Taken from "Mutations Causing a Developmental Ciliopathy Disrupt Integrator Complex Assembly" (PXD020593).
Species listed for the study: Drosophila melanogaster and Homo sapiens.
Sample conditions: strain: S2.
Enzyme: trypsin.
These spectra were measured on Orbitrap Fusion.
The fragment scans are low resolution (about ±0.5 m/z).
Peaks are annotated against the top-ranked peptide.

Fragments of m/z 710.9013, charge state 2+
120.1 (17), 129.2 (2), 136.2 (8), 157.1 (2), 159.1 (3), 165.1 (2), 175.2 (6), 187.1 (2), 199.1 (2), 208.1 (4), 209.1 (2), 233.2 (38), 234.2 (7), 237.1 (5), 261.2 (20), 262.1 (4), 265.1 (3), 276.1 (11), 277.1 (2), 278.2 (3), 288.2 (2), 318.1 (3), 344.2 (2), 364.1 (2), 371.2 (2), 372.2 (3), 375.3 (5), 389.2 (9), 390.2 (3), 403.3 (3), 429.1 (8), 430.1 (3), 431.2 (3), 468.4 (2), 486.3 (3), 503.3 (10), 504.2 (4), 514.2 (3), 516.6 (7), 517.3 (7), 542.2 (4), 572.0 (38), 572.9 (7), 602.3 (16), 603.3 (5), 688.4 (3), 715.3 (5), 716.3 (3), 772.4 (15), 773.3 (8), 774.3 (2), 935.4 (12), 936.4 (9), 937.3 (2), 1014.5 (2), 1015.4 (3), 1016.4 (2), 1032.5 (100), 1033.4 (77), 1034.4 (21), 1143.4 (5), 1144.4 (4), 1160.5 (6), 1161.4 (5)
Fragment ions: y1 = 175.2, y2 = 288.2, y3 = 375.3, y4 = 503.3, y5 = 602.3, y6 = 715.3, y7 = 772.4, y8 = 935.4, y9 = 1032.5, y10 = 1160.5, b2 = 261.2, b3 = 389.2, y1-H2O = 157.1, y9-H2O = 1014.5, y9-NH3 = 1015.4, y10-H2O^2 = 572.0, b3-H2O = 371.2, b3-NH3 = 372.2, b6-H2O = 688.4, a2 = 233.2, immonium F = 120.1, immonium Y = 136.2, b3 M+1 = 390.2, y4 M+1 = 504.2, y5 M+1 = 603.3, y6 M+1 = 716.3, y7 M+1 = 773.3, y8 M+1 = 936.4, y9-NH3 M+1 = 1016.4, y9 M+1 = 1033.4, y10 M+1 = 1161.4
Proposed peptide: LFQPYGLVQSIR
Confidence in the match: very high
Alternative assignments: -
Mods: none
Molecular formula: C67H105N17O17
Intensity explained: 75%
Precursor neutral mass: 1419.788 Da
Order not shown by the fragments: L1-F2